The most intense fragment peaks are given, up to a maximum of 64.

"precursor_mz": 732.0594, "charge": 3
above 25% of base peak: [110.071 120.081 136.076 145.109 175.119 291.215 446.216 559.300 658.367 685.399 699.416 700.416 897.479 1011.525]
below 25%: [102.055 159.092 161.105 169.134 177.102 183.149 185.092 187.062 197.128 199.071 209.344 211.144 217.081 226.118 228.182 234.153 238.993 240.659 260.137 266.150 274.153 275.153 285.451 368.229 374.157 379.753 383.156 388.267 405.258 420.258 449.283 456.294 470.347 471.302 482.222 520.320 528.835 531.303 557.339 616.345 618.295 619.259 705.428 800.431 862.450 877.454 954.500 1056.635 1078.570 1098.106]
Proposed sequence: (+144.10)-WDLVPVSELGGPDGATAPIR, confident, 99%
Elemental formula: C96[13C]3H156N25[15N]O30; Theoretical neutral mass: 2193.1552 Da; Mass error: +0.5 ppm; Bond coverage: 11 of 19; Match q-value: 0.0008; Source protein: Polypeptide N-acetylgalactosaminyltransferase 11 (Galnt11, Q921L8); Residues: 302-321; Stretches of unproven order: W1-D2, P5-L9, G14-A15, A17-I19
Fragment annotation:
imm(E)	102.055
whole tag	145.109
imm(W)	159.092
y1	175.119
y3-NH3	368.229
b2	446.216
y4	456.294
a3	531.303
y5	557.339
b3	559.300
b4	658.367
y7	685.399
y8	800.431
y9	897.479
y10	954.500
y11	1011.525

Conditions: Taxon: Mus musculus. Recorded for this sample: material: sperm; itraq mix: Cmtm4 knockout and wild type. Digestion of the proteins employed trypsin. Spectra from Q Exactive.